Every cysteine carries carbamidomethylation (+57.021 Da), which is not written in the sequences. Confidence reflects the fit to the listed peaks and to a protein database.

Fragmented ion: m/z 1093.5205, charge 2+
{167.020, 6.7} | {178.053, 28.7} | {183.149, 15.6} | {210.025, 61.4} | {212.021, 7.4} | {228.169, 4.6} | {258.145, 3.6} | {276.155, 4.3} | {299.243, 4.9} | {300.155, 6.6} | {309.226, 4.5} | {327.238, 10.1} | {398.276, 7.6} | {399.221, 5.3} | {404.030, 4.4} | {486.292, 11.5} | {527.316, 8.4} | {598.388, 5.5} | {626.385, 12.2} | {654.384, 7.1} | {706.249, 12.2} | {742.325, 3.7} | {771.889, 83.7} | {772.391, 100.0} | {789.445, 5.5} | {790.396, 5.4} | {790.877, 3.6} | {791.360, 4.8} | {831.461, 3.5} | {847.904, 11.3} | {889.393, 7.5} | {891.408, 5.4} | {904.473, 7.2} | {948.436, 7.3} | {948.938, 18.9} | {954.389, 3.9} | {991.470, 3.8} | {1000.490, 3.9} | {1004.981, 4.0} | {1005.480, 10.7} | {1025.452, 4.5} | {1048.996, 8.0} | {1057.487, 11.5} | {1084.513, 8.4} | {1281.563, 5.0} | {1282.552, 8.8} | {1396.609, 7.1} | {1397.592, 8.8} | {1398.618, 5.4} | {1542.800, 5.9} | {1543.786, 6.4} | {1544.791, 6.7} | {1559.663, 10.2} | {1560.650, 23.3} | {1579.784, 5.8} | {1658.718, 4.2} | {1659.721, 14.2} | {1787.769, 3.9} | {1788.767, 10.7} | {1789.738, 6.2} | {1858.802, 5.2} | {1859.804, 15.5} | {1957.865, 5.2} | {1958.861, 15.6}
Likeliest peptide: KVVAEVYDQERFDN[Deamidated]SDLSA
Est. probability: 0.98
Mods: deamidation on N14
Theoretical neutral mass: 2185.0175 Da
Precursor error: +4.1 ppm
Bonds covered: 14 of 18
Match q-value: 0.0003
Observed mass: 2185.026 Da
Order taken from the database: K1-V2, Q9-E10, R11-D13
Explained peaks:
  228.169 b2
  299.243 a3
  300.155 VAE internal
  309.226 b3-H2O
  327.238 b3
  398.276 b4
  399.221 VVAE internal
  527.316 b5
  598.388 a6
  626.385 b6
  789.445 b7
  790.396 b13^2+
  847.904 b14^2+
  891.408 b15^2+
  904.473 b8
  948.938 b16^2+
  1005.480 b17^2+
  1025.452 y9
  1048.996 b18^2+
  1084.513 p-H2O^2+
  1282.552 y11
  1397.592 y12
  1560.650 y13
  1579.784 b13
  1659.721 y14
  1788.767 y15
  1859.804 y16
  1958.861 y17

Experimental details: The study's record names Homo sapiens and Mus musculus. Digestion protease: trypsin. Instrument used: Q Exactive.